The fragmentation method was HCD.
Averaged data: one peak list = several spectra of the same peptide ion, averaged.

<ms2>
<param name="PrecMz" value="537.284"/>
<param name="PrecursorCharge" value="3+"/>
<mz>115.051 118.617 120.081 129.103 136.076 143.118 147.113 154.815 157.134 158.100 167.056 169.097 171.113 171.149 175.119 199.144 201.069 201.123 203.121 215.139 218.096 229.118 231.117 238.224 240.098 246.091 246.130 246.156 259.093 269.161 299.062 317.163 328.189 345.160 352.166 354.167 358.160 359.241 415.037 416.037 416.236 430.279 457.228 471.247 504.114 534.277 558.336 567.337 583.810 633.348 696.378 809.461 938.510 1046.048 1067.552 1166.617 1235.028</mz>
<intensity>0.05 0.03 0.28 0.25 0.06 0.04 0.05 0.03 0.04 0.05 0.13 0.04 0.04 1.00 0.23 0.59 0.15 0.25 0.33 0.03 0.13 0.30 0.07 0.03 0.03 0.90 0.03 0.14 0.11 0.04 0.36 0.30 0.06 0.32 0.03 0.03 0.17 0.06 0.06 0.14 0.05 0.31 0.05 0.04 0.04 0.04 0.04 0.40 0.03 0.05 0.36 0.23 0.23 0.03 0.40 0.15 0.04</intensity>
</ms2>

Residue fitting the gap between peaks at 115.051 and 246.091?
Subtraction gives 131.040, which matches the residue mass of methionine (M) (131.040).

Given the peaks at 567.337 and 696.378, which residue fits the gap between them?
Peak-to-peak difference 129.041; matches glutamate (E), residue mass 129.043.

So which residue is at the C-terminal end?
Arginine (R).

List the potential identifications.
GGMVVVEELEHALAR
Assignment confidence: confident

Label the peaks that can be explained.
y1 +R: 175.119
y2 +A: 246.156
y3 +L: 359.241
y4 +A: 430.279
y5 +H: 567.337
y6 +E: 696.378
y7 +L: 809.461
y8 +E: 938.510
y9 +E: 1067.552
y9++: 534.277
y10 +V: 1166.617
y10++: 583.810
y11++ +V: 633.348
b2 +GG: 115.051
b3 +M: 246.091
b4 +V: 345.160
a3: 218.096
a4: 317.163
int VV-CO: 171.149
int VV: 199.144
int VE-CO: 201.123
int MV-CO: 203.121
int VE: 229.118
int MV: 231.117
int EE: 259.093
int VVE: 328.189
int VEE: 358.160
int VVEE: 457.228
int VEEL: 471.247

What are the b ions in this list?
b2, b3 and b4.